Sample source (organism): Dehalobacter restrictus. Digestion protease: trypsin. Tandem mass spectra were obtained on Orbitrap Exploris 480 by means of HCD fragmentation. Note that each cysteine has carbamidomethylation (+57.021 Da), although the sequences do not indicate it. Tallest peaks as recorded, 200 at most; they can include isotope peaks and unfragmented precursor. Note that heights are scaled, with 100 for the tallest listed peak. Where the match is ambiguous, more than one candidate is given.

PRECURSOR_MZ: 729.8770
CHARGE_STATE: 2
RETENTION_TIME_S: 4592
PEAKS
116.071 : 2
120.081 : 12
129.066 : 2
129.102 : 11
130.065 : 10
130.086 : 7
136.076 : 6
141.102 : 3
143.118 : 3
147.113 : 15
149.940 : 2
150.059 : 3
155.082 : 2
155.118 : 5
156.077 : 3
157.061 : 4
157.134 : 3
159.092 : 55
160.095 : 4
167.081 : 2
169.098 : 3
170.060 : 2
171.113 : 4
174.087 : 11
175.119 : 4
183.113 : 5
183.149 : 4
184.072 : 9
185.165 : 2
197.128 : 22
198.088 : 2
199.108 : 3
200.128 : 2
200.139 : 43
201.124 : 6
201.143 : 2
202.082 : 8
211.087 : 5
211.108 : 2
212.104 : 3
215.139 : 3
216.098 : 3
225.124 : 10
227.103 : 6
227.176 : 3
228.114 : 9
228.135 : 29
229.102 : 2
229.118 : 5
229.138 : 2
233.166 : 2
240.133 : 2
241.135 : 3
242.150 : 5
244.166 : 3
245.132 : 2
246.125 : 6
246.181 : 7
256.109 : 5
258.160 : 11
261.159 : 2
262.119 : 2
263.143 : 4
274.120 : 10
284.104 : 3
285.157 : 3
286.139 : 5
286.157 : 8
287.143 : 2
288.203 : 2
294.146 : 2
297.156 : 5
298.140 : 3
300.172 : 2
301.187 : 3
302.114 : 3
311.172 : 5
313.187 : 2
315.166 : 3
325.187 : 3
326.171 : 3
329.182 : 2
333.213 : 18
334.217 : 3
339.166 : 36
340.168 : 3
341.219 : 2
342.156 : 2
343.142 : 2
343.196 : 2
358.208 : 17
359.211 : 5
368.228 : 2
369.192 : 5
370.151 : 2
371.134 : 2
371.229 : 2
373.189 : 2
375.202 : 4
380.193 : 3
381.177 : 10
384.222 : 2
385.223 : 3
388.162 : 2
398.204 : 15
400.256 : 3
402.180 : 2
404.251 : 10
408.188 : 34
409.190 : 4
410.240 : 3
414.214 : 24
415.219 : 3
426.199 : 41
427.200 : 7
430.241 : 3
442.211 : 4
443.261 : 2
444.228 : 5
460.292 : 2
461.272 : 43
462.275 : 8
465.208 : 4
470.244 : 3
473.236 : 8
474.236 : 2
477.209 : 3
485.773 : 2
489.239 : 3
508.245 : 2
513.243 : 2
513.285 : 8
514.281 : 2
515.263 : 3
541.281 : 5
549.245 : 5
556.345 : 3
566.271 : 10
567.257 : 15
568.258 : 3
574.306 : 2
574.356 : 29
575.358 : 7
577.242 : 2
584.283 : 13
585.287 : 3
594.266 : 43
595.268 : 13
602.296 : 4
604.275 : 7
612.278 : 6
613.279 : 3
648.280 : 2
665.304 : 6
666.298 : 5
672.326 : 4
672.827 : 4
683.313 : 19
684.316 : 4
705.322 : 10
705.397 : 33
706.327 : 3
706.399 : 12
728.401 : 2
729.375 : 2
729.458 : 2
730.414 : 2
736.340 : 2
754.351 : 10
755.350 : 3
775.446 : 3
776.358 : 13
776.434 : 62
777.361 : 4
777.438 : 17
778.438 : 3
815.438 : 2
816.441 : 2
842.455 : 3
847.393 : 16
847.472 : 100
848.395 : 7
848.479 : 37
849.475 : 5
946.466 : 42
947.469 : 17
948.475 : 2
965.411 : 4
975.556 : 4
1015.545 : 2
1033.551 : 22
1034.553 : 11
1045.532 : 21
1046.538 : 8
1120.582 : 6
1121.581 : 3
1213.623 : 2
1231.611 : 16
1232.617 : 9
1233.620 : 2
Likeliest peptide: [Gln->pyro-Glu]-QINSWAAMLGASVK, high, 99%
Modifications: cyclisation to pyroglutamate on the N-terminus | Molecular formula: C65H103N17O19S | Monoisotopic mass: 1457.7337 Da | Explained intensity: 62% | Cleavages seen: 12 of 13 | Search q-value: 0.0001 | Source protein: Oligopeptidase F (pepF, A0A857DHE3) | Neutral mass: 1457.739 Da
Fragment matches:
ion	m/z
internal GA	129.066
y1-H2O	129.102
y1-NH3	130.086
internal LG-CO	143.118
y1	147.113
imm. W	159.092
imm. W iso1	160.095
internal LG	171.113
internal NS-CO	174.087
internal NS-H2O	184.072
a2	197.128
internal GAS-H2O	198.088
internal IN-CO	200.139
internal IN-CO iso1	201.143
internal NS	202.082
internal GAS	216.098
b2	225.124
internal IN	228.135
internal IN iso1	229.138
internal LGA	242.150
internal ML	245.132
internal SW-CO	246.125
y2	246.181
internal SW-H2O	256.109
internal SW	274.120
internal INS-H2O	297.156
a3	311.172
internal INS	315.166
internal LGAS	329.182
y3	333.213
y3 iso1	334.217
b3	339.166
b3 iso1	340.168
internal NSW-H2O	370.151
internal AMLG	373.189
internal NSW	388.162
a4	398.204
y4	404.251
b4-H2O	408.188
b4-H2O iso1	409.190
b4	426.199
b4 iso1	427.200
y5-H2O	443.261
y5	461.272
y5 iso1	462.275
y6-H2O	556.345
y6	574.356
y6 iso1	575.358
a5	584.283
a5 iso1	585.287
b5-H2O	594.266
b5-H2O iso1	595.268
b5	612.278
b5 iso1	613.279
b6-H2O	665.304
b6	683.313
b6 iso1	684.316
y7	705.397
y7 iso1	706.399
b7-H2O	736.340
b7	754.351
b7 iso1	755.350
y8	776.434
y8 iso1	777.438
y8 iso2	778.438
y9	847.472
y9 iso1	848.479
y9 iso2	849.475
y10-H2O	1015.545
y10	1033.551
y10 iso1	1034.553
y11	1120.582
y11 iso1	1121.581